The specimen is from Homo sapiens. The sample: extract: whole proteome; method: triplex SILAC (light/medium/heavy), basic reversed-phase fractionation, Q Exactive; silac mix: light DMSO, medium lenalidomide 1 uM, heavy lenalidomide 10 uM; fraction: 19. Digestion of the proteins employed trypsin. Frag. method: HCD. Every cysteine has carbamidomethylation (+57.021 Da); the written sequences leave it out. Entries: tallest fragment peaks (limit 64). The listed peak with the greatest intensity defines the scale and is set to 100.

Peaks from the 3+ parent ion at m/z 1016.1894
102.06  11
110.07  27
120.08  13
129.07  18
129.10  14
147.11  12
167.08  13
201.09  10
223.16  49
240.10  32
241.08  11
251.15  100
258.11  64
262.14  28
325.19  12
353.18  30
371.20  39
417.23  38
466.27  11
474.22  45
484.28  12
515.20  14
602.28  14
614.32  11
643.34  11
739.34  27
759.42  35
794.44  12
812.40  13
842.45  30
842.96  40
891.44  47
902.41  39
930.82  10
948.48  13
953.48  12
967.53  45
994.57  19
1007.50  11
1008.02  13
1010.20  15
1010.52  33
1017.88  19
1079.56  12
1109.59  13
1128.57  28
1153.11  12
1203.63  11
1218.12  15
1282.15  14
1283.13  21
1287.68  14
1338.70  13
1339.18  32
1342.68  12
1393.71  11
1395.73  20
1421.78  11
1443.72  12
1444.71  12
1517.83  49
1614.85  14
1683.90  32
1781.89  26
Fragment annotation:
- 147.11: y1 +K
- 262.14: y2 +D
- 474.22: y4 +PD
- 602.28: y5 +Q
- 739.34: y6 +H
- 902.41: y7 +Y
- 1128.57: y9 +IL
- 614.32: y10++ +V
- 1342.68: y11 +D
- 1443.72: y12 +T
- 1079.56: y19++
- 1153.11: y20++ +F
- 1282.15: y22++ +EE
- 1338.70: y23++ +L
- 258.11: b2 +EQ
- 371.20: b3 +I
- 484.28: b4 +L
- 1203.63: b10
- 129.10: y1-H2O
- 240.10: b2-H2O
- 241.08: b2-NH3
- 353.18: b3-H2O
- 466.27: b4-H2O
- 1008.02: b18-NH3++
- 102.06: a1
- 1010.20: parent-H2O+++
- 1010.52: parent-NH3+++
- 110.07: Imm-H
- 120.08: Imm-F
- 1444.71: y12 isotope
Peptide candidates: {"EQILEEFSKVTEGLTDVILYHQPDDK": 0.99}
Modifications: none
Chemical formula: C136H212N32O47
Order not fixed by the main ion series: E1-Q2, S8-V10, T11-L14, P23-D24